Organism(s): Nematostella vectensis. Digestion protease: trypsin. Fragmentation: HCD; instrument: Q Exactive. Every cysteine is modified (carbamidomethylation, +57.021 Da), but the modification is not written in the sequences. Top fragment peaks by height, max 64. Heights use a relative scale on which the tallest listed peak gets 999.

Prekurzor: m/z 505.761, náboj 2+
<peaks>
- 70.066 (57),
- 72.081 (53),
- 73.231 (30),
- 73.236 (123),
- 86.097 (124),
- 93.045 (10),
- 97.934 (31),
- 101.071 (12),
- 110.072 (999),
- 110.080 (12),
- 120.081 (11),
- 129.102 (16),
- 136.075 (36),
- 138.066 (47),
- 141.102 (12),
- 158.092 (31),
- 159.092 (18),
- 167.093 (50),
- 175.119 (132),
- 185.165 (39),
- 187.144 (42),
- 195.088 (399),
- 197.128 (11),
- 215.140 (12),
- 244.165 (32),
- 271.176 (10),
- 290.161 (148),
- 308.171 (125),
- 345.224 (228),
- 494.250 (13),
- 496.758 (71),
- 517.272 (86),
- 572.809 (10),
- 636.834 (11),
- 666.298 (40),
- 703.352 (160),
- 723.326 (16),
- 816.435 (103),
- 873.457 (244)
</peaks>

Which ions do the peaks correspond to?
mz,ion
175.119,y1
345.224,y3
517.272,y5
703.352,y6
816.435,y7
873.457,y8
195.088,b2
308.171,b3
494.250,b4
666.298,b6
723.326,b7
158.092,y1-NH3
271.176,y2-NH3
290.161,b3-H2O
167.093,a2
496.758,p-H2O++
86.097,immonium L/I
110.072,immonium H
159.092,immonium W

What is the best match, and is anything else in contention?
{"HGLWGDGLR": "99%"}

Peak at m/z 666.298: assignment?
The ion observed at m/z 666.298 is b6. It represents the first 6 residues (HGLWGD), charge 1+.

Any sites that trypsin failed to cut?
Count: 0.

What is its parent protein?
Hcy-binding domain-containing protein (NEMVEDRAFT_v1g236455, A7RLS1), residues 322 to 330.